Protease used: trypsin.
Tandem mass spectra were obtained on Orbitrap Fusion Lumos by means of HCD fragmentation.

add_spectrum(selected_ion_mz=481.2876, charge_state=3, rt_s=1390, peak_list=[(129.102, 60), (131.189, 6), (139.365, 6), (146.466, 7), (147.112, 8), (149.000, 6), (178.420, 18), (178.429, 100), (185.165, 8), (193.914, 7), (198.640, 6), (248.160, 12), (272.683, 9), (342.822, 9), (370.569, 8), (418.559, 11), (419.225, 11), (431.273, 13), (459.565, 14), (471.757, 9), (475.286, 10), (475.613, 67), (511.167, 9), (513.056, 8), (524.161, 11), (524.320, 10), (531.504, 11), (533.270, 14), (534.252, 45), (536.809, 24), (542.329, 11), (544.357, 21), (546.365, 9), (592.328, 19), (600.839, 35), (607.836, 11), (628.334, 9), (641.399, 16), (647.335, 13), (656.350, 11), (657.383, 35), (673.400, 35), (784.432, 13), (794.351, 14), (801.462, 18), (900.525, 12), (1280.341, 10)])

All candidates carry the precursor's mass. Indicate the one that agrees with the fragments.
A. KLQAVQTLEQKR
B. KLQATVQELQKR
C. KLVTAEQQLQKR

Which one? B, KLQATVQELQKR.

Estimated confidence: near certain
Assignments: [(272.683, "y4(2+)"), (431.273, "y3"), (475.286, "p-H2O(3+)"), (475.613, "p-NH3(3+)"), (524.320, "b5-H2O"), (536.809, "y9(2+)"), (542.329, "b5"), (544.357, "y4"), (592.328, "y10-NH3(2+)"), (600.839, "y10(2+)"), (641.399, "b6"), (657.383, "y11(2+)"), (673.400, "y5"), (784.432, "y6-NH3"), (801.462, "y6"), (900.525, "y7")]